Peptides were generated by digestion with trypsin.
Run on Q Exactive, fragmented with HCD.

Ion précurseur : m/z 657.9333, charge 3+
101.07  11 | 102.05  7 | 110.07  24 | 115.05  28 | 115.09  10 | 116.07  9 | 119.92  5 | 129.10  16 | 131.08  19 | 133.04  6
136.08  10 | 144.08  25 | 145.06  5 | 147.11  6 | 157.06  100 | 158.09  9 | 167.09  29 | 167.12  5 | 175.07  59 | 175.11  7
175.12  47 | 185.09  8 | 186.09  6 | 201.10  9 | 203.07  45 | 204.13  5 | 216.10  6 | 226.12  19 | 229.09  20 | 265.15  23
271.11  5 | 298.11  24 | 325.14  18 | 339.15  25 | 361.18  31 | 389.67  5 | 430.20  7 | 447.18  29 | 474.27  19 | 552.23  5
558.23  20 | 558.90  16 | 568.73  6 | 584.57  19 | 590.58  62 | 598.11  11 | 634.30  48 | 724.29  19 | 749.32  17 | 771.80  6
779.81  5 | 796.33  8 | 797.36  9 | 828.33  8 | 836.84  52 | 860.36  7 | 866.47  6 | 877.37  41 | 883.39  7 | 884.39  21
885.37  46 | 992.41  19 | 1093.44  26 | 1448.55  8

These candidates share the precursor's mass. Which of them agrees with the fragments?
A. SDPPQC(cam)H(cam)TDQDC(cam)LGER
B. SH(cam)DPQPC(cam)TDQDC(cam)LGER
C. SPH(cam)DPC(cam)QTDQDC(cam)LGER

Result: A, SDPPQC(cam)H(cam)TDQDC(cam)LGER.

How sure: 90%
Matched peaks:
- y14(3+), 590.58
- a2, 175.07
- y13(2+), 836.84
- y5, 634.30
- y1, 175.12
- y14(2+), 885.37
- b2, 203.07
- y7, 877.37
- y3, 361.18
- y9, 1093.44
- immonium H, 110.07
- y13(3+), 558.23
- y11(2+), 724.29
- int(PQ), 226.12
- y8, 992.41
- y4, 474.27
- y6, 749.32
- immonium Q, 101.07
- y1-NH3, 158.09
- y13-NH3(2+), 828.33
- immonium E, 102.05
- y7-NH3, 860.36
- immonium C(cam), 133.04
- y12-NH3(2+), 779.81